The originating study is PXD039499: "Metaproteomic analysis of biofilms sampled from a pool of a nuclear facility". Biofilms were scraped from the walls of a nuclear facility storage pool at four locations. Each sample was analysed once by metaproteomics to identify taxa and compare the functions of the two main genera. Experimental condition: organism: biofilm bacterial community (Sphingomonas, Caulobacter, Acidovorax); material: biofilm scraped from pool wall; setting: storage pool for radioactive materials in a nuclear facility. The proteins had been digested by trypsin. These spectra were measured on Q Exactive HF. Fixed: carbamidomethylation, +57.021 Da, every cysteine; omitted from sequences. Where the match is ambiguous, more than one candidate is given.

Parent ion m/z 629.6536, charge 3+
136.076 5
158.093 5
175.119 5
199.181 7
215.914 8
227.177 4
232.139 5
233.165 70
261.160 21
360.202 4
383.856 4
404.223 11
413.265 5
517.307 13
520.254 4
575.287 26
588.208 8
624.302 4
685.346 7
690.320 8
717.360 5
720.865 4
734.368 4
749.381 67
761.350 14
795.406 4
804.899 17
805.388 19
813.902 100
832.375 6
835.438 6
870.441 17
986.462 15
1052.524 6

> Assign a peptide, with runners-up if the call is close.
FLEGALRNPGAADSQQGR
Conf.: 99%
Other contenders: none

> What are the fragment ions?
m/z 158.093: y1-NH3
m/z 175.119: y1
m/z 232.139: y2
m/z 233.165: a2
m/z 261.160: b2
m/z 360.202: y3
m/z 575.287: y5
m/z 685.346: y13++
m/z 690.320: y6
m/z 720.865: y14++
m/z 749.381: y15++
m/z 761.350: y7
m/z 804.899: y16-H2O++
m/z 805.388: y16-NH3++
m/z 813.902: y16++
m/z 832.375: y8
m/z 870.441: y17++
m/z 986.462: y10

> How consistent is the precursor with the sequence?
-0.3 ppm, based on a calculated m/z of 629.6538.

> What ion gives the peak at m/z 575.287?
That's y5 at m/z 575.287, in other words the last 5 residues (SQQGR), charge 1+.

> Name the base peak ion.
m/z 813.902, ion y16++, the last 16 residues (EGALRNPGAADSQQGR), charge 2+.